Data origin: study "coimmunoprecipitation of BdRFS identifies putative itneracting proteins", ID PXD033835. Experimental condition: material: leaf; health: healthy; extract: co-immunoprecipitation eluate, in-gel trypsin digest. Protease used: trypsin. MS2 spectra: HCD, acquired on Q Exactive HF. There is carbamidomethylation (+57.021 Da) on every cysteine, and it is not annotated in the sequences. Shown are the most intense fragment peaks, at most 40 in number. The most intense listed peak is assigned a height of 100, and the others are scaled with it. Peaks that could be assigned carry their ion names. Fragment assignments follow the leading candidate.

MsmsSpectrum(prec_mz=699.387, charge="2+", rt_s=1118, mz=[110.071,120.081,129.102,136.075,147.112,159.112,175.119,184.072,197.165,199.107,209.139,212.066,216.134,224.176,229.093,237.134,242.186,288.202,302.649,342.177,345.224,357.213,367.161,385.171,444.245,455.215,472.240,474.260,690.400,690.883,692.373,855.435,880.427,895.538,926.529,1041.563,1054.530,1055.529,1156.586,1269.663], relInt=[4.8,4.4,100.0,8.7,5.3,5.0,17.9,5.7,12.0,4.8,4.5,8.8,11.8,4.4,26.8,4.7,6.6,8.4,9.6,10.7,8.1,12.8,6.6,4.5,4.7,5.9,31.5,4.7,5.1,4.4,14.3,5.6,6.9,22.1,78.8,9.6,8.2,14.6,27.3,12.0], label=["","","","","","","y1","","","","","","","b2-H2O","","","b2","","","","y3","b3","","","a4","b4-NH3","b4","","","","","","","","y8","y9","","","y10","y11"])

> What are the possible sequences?
1) KIDDPELLEAVR (0.99)
Further peaks fit a co-eluting peptide: NNIQAYPSVSFR [z=2] - 229.09 is b2, 342.18 is b3, 692.37 is y6, 855.44 is y7, 1054.53 is y9